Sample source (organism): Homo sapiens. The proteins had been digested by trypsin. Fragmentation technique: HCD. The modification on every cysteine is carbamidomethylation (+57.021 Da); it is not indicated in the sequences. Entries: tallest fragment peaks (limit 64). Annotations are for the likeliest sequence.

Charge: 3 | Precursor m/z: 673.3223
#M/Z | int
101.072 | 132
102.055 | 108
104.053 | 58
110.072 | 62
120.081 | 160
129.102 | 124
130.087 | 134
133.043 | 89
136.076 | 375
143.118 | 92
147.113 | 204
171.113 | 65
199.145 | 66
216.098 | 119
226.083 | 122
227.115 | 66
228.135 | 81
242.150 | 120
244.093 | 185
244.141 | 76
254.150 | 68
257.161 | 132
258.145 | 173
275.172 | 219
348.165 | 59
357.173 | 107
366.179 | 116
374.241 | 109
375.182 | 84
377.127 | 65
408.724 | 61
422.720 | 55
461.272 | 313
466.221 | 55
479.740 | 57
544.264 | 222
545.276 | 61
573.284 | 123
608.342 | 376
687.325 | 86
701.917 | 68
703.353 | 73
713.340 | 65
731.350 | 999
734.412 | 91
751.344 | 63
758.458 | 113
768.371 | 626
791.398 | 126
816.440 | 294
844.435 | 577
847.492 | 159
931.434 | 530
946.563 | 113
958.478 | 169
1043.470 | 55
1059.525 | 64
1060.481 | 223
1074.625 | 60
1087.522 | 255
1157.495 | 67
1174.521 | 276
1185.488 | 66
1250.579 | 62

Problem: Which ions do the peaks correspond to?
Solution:
- y1 +K, 147.113
- y2 +Q, 275.172
- y3 +V, 374.241
- y4 +S, 461.272
- y5 +F, 608.342
- y6 +C, 768.371
- y7 +Y, 931.434
- y7++, 466.221
- y8 +E, 1060.481
- y9 +N, 1174.521
- b2 +SR, 244.141
- b3 +M, 375.182
- b5 +PT, 573.284
- b7 +TG, 731.350
- b7++, 366.179
- b8 +I, 844.435
- b8++, 422.720
- b9 +N, 958.478
- b9++, 479.740
- b10 +E, 1087.522
- b10++, 544.264
- b11 +Y, 1250.579
- y1-H2O, 129.102
- y1-NH3, 130.087
- y2-H2O, 257.161
- y2-NH3, 258.145
- y6-NH3, 751.344
- y9-NH3, 1157.495
- b2-NH3, 227.115
- b3-H2O, 357.173
- b7-H2O, 713.340
- a7, 703.353
- a8, 816.440
- a10, 1059.525
- internal GI-CO, 143.118
- internal GI, 171.113
- internal NE-CO, 216.098
- internal NE-H2O, 226.083
- internal IN, 228.135
- internal NE, 244.093
- immonium Q, 101.072
- immonium E, 102.055
- immonium M, 104.053
- immonium F, 120.081
- immonium C(cam), 133.043
- immonium Y, 136.076

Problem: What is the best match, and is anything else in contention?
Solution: SRMPTTGINEYCFSVQK 99%

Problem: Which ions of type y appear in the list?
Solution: y1, y2, y3, y4, y5, y6, y7, y8 and y9.

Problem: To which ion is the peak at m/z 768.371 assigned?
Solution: The peak at m/z 768.371 belongs to y6, i.e. the last 6 residues (CFSVQK), charge 1+.

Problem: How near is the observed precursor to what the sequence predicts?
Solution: Calculated m/z 673.3205 implies an error of +2.6 ppm.

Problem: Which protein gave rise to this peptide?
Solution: Guanine nucleotide-binding protein subunit alpha-15 (GNA15, P30679), residues 185 to 201.